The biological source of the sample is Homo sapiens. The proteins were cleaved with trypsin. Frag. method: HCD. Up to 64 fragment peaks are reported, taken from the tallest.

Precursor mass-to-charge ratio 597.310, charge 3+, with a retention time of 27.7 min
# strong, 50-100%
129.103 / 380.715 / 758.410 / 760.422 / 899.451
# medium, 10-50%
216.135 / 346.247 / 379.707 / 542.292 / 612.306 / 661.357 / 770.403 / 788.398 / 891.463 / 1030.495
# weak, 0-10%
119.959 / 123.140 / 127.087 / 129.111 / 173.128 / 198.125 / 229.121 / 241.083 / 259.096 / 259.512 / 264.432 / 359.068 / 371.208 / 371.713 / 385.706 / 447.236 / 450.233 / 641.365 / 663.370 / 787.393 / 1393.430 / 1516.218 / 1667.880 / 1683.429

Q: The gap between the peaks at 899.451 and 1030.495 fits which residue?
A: Subtraction gives 131.044, which matches the residue mass of methionine (M) (131.040).

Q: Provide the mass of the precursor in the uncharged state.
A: 1788.908 Da, found by subtracting 1.00728 from the m/z and multiplying the difference by 3.

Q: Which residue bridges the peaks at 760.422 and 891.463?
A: The spacing comes out at 131.041. That corresponds to methionine (M), residue mass 131.040.

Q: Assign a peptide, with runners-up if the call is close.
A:
- SKGPATVEEMPSETKAK: very strong

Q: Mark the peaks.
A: 129.103 y1-H2O, 198.125 b2-H2O, 216.135 b2, 346.247 y3, 371.713 y7-H2O^2+, 380.715 y7^2+, 385.706 b8^2+, 450.233 b9^2+, 542.292 b6, 641.365 b7, 663.370 y6, 760.422 y7, 770.403 b8, 891.463 y8, 899.451 b9, 1030.495 b10

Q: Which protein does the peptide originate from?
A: PDZ domain-containing protein GIPC2 (GIPC2, Q8TF65), residues 229 to 245.

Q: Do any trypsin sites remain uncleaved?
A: Cleavage was missed after K2 and K15, for a total of 2.